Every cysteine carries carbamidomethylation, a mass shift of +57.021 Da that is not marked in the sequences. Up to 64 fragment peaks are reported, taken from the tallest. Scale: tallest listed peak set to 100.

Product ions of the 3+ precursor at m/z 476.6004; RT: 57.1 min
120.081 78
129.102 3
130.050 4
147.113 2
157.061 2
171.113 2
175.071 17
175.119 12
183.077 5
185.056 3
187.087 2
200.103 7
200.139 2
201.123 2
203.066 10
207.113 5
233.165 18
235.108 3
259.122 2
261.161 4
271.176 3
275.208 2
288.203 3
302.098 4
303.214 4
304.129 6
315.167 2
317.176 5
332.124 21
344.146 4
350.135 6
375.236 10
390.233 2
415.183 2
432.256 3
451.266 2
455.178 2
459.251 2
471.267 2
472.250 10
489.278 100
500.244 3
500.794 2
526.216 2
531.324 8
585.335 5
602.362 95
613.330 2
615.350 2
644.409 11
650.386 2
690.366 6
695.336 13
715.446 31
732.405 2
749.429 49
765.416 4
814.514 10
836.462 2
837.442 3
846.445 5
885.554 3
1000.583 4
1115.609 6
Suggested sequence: AQLDDAVALVEKR [confident, 99%]
PTMs: none
Monoisotopic mass: 1426.7780 Da
Neutral mass: 1426.779 Da
Order not shown by the fragments: A1-Q2
Peak assignments: 715.446 is y6, 695.336 is b7-H2O, 175.119 is y1, 644.409 is y5, 814.514 is y7, 531.324 is y4, 200.103 is b2, 1115.609 is y10, 183.077 is b2-NH3, 1000.583 is y9, 303.214 is y2, 432.256 is y3, 885.554 is y8, 526.216 is b5-NH3, 500.794 is y9++

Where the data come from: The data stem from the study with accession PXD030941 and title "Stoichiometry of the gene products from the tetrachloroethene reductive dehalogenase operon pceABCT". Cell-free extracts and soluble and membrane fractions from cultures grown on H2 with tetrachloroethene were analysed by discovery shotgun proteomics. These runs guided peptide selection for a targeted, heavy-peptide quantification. Digestion of the proteins employed trypsin. Data were collected on Orbitrap Exploris 480.